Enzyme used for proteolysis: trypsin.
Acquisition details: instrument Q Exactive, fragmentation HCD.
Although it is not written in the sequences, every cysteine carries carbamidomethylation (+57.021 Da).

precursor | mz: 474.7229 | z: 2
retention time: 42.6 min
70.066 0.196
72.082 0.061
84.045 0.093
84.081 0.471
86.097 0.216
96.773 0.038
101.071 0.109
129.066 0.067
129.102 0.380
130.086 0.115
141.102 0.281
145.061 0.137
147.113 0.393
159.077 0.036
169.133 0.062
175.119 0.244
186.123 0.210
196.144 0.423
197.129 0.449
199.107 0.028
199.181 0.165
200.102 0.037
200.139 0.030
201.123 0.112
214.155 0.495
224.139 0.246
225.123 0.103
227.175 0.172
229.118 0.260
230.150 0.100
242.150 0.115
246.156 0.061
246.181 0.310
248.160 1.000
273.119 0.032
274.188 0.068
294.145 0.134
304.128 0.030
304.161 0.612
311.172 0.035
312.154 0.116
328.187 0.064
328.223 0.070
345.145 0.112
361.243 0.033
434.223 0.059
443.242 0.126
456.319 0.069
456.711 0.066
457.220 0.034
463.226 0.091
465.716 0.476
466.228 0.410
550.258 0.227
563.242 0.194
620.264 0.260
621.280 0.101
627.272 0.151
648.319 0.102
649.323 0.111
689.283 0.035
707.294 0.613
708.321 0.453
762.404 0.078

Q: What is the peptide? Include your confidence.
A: QLSGSGDER
Est. probability: 0.99

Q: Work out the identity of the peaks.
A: 84.045: imm. E-H2O | 86.097: imm. L/I | 101.071: a1 | 175.119: y1 | 214.155: a2 | 224.139: b2-H2O | 225.123: b2-NH3 | 242.150: b2 | 273.119: y5-H2O 2+ | 304.161: y2 | 311.172: b3-H2O | 312.154: b3-NH3 | 345.145: y7-H2O 2+ | 465.716: precursor-H2O 2+ | 563.242: y5 | 620.264: y6 | 627.272: b7-H2O | 689.283: y7-H2O | 707.294: y7

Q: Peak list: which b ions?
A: b2.

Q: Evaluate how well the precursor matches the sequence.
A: The mass error is +0.4 ppm, as the calculated m/z is 474.7227.

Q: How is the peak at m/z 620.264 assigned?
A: It is y6 at m/z 620.264: the last 6 residues (GSGDER), charge 1+.